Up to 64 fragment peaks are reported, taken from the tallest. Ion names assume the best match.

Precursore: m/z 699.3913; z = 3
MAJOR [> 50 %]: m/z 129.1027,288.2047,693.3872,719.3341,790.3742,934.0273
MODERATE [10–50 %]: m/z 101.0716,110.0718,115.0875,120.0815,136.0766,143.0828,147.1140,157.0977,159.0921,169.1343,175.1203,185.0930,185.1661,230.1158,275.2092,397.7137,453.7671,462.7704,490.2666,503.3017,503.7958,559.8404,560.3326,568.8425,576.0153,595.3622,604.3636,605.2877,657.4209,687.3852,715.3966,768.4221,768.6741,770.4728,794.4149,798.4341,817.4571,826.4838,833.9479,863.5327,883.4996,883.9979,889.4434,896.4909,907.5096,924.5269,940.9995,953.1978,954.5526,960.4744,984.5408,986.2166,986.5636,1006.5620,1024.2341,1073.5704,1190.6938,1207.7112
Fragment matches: 175.1203 is y1 +R, 288.2047 is y2 +I, 490.2666 is y4 +SD, 605.2877 is y5 +D, 719.3341 is y6 +N, 790.3742 is y7 +A, 889.4434 is y8 +V, 960.4744 is y9 +A, 1073.5704 is y10 +L, 826.4838 is y15++, 883.4996 is y16++ +N, 934.0273 is y17++ +T, 984.5408 is y18++ +T, 230.1158 is b2 +QT, 924.5269 is b8, 462.7704 is b8++, 568.8425 is b10++ +VL, 1207.7112 is b11 +A, 604.3636 is b11++, 817.4571 is y15-H2O++, 794.4149 is b7-NH3, 397.7137 is b7-NH3++, 907.5096 is b8-NH3, 453.7671 is b8-H2O++, 1006.5620 is b9-NH3, 503.3017 is b9-H2O++, 503.7958 is b9-NH3++, 559.8404 is b10-H2O++, 560.3326 is b10-NH3++, 1190.6938 is b11-NH3, 595.3622 is b11-H2O++, 101.0716 is a1, 693.3872 is p-H2O+++, 883.9979 is y16++ M+1
Possible identities: {"QTTNPIRLVLAVANDSDIR": "99%"}
Bonds covered: 14 of 18 | Protein: ATP phosphoribosyltransferase (hisG, A0A1M6IHE6) | Neutral mass: 2095.152 Da | Order not shown by the fragments: P5-L8, S16-D17

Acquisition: Sampled organism(s): Desulfofundulus sp. TPOSR. Recorded for this sample: strain: TPOSR (DSM 110707); genome: GCF_011393055.1; material: cells; treatment: lactate (20 mM) as electron donor; time: mid-exponential phase. The protein sample was treated with trypsin for digestion. Run on Orbitrap Exploris 480, fragmented with HCD.